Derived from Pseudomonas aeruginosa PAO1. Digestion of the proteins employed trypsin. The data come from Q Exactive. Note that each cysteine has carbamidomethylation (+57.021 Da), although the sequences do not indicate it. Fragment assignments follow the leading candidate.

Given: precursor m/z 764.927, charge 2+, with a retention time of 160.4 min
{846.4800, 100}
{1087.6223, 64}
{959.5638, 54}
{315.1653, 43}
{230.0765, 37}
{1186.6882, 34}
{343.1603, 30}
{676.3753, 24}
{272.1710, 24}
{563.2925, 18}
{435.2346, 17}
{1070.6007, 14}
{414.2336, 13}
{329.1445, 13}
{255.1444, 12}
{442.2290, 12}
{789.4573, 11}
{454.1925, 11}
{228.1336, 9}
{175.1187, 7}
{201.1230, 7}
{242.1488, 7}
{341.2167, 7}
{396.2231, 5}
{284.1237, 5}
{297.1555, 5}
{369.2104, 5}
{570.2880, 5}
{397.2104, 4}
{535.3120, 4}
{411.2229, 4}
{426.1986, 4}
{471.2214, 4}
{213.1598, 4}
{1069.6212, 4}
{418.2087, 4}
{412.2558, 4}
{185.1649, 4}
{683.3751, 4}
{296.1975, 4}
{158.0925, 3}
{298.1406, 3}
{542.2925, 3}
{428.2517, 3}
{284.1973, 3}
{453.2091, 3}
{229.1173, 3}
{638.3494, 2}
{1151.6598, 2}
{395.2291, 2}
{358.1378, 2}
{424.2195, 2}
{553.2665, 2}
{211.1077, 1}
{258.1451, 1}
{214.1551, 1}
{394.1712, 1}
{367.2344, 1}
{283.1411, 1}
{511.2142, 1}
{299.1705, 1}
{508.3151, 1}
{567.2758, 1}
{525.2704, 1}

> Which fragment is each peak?
y1 (175.1187) | y2 (272.1710) | y3 (435.2346) | y4 (563.2925) | y5 (676.3753) | y6 (789.4573) | y7 (846.4800) | y8 (959.5638) | y9 (1087.6223) | y10 (1186.6882) | b3 (230.0765) | b4 (343.1603) | b5 (442.2290) | b6 (570.2880) | b7 (683.3751) | y1-NH3 (158.0925) | y2-NH3 (255.1444) | y3-NH3 (418.2087) | y9-NH3 (1070.6007) | b5-H2O (424.2195) | a4 (315.1653) | a5 (414.2336) | a6 (542.2925) | internal IV-CO (185.1649) | internal DI-CO (201.1230) | internal IV (213.1598) | internal QL-CO (214.1551) | internal VQ (228.1336) | internal DI (229.1173) | internal QL (242.1488) | internal LGL (284.1973) | internal QLG (299.1705) | internal IVQ (341.2167) | internal QLGL (412.2558)

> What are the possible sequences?
GGDIVQLGLLQYPR - firm, 99%

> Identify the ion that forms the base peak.
At m/z 846.4800: y7, corresponding to the last 7 residues (GLLQYPR), charge 1+.

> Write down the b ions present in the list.
b3, b4, b5, b6 and b7.